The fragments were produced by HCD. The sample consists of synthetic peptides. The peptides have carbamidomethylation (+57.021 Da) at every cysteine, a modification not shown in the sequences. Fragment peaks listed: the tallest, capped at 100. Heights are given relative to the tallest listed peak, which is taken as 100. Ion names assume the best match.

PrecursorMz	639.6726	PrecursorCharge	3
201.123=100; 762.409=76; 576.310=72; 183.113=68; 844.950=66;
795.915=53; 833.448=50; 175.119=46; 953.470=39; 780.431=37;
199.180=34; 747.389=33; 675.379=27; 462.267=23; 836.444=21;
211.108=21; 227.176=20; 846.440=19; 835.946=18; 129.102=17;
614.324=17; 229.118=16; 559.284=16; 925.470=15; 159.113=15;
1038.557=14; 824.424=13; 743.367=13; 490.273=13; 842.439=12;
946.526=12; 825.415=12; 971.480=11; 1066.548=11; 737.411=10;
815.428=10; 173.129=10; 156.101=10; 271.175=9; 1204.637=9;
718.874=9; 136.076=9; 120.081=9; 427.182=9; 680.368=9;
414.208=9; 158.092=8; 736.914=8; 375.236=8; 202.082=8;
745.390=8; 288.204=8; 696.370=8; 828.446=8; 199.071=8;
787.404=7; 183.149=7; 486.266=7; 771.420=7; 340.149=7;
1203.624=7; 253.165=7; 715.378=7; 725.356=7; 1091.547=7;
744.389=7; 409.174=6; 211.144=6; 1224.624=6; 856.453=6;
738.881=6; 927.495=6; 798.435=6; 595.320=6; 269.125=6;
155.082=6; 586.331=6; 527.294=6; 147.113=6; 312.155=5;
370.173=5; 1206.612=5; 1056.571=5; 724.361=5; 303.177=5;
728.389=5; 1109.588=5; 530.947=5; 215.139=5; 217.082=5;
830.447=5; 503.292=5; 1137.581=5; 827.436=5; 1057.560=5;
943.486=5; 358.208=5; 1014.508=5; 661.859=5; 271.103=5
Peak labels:
y_1 175.119
y_2 288.204
y_3 375.236
y_4 462.267
y_5 576.310
y_6 675.379
y_7 762.409
y_8 833.448
y_9 946.526
y_11 1203.624
y_12^2+ 680.368
y_13^2+ 736.914
y_14^2+ 780.431
y_15^2+ 844.950
b_2 229.118
b_8 971.480
y_1-17 158.092
y_2-17 271.175
y_3-17 358.208
y_5-17 559.284
y_7-17 745.390
y_8-18 815.428
y_10-18 1056.571
y_10-17 1057.560
y_14-18^2+ 771.420
y_15-18^2+ 835.946
y_15-17^2+ 836.444
b_2-18 211.108
b_3-18 340.149
b_4-18 427.182
b_6-18 696.370
b_7-18 825.415
b_8-18 953.470
b_9-18 1066.548
b_10-18 1137.581
b_11-18 1224.624
a_2 201.123
a_8 943.486
internal-ES-18 199.071
internal-NS 202.082
internal-ES 217.082
internal-REQ 414.208
internal-ESLR 486.266
internal-LREQ 527.294
y_13^2+ isotope 737.411
y_11 isotope 1204.637
Best candidate: EVESLREQLASVNSSIR
Certainty: 0.98
PTMs: none; Elemental formula: C79H137N25O30; Precursor mass error: -0.2 ppm; Share of listed intensity explained: 59%; Bond coverage: 14 of 16; Measured neutral mass: 1915.996 Da; Order not fixed by the main ion series: E1-V2, E7-Q8